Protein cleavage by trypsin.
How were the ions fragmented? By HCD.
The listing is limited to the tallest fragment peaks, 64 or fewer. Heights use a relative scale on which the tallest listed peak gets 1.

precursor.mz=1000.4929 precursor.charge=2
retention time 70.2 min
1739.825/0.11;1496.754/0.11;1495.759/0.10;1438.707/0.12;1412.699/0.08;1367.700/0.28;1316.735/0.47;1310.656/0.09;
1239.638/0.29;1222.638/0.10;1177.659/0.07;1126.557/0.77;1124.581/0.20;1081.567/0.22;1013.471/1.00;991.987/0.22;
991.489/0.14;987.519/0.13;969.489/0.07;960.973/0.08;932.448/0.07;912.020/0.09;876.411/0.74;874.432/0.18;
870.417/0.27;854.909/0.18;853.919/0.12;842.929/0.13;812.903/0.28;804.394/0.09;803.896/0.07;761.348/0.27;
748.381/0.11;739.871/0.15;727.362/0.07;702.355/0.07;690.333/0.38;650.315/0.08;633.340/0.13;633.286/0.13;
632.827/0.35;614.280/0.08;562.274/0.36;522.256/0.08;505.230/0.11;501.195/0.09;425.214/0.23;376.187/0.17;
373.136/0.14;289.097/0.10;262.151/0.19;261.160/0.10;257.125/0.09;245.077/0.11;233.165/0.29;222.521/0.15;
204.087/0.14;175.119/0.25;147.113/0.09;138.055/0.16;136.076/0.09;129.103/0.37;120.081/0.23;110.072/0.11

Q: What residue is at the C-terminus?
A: R = arginine.

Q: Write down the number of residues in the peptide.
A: 15 residues long.

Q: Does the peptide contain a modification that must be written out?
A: No, none to report.

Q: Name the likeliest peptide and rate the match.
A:
1) FIDEQQILHWQHYSR | 99%

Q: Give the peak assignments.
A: 110.07 = H immonium, 120.08 = F immonium, 136.08 = Y immonium, 175.12 = y1, 233.17 = a2, 245.08 = int. DE, 257.13 = int. QQ, 261.16 = b2, 262.15 = y2, 373.14 = int. DEQ, 376.19 = b3, 425.21 = y3, 501.20 = int. DEQQ, 505.23 = b4, 562.27 = y4, 633.29 = b5, 690.33 = y5, 739.87 = y11-NH3++, 748.38 = y11++, 761.35 = b6, 803.90 = y12-H2O++, 804.39 = y12-NH3++, 812.90 = y12++, 870.42 = y13++, 874.43 = b7, 876.41 = y6, 987.52 = b8, 991.49 = parent-H2O++, 991.99 = parent-NH3++, 1013.47 = y7, 1124.58 = b9, 1126.56 = y8, 1239.64 = y9, 1310.66 = b10, 1367.70 = y10, 1438.71 = b11, 1495.76 = y11, 1496.75 = y11 isotope, 1739.83 = y13

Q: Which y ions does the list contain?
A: y1, y2, y3, y4, y5, y6, y7, y8, y9, y10, y11, y12 and y13.

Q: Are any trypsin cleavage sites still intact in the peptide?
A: No.

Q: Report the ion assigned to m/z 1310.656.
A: mz=1310.656; ion=b10; description=the first 10 residues (FIDEQQILHW), charge 1+